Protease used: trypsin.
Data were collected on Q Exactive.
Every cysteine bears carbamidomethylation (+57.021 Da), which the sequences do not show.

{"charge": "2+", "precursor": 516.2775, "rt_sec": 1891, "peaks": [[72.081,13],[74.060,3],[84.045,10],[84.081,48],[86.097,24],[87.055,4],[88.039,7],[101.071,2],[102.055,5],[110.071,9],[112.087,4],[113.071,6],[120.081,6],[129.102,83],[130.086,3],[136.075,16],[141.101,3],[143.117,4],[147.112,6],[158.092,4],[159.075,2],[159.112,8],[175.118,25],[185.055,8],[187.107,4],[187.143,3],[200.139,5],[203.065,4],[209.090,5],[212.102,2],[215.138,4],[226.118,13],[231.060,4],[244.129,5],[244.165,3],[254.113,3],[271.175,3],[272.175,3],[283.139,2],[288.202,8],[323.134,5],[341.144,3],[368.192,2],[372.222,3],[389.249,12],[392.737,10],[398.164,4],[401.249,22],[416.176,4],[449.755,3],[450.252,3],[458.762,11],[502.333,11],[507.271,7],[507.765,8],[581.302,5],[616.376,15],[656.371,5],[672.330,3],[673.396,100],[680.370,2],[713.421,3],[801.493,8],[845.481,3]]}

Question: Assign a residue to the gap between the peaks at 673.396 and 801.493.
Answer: Measured gap 128.097 versus residue mass 128.095: a match to lysine (K).

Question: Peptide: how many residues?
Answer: 9 residues in total.

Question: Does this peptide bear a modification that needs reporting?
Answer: No reportable modification.

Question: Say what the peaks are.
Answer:
175.118 y1
288.202 y2
389.249 y3
502.333 y4
616.376 y5
673.396 y6
801.493 y7
401.249 y7²⁺
458.762 y8²⁺
231.060 b2
416.176 b4
158.092 y1-NH3
271.175 y2-NH3
372.222 y3-NH3
656.371 y6-NH3
392.737 y7-NH3²⁺
449.755 y8-H2O²⁺
450.252 y8-NH3²⁺
341.144 b3-H2O
398.164 b4-H2O
88.039 a1
203.065 a2
507.271 p-H2O²⁺
507.765 p-NH3²⁺
187.143 internal LT-CO
215.138 internal LT
244.129 internal DK
74.060 immonium T
84.081 immonium K-NH3
86.097 immonium L/I
87.055 immonium N
112.087 immonium R-NH3

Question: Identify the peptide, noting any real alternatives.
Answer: DDKGNLTIR (secure)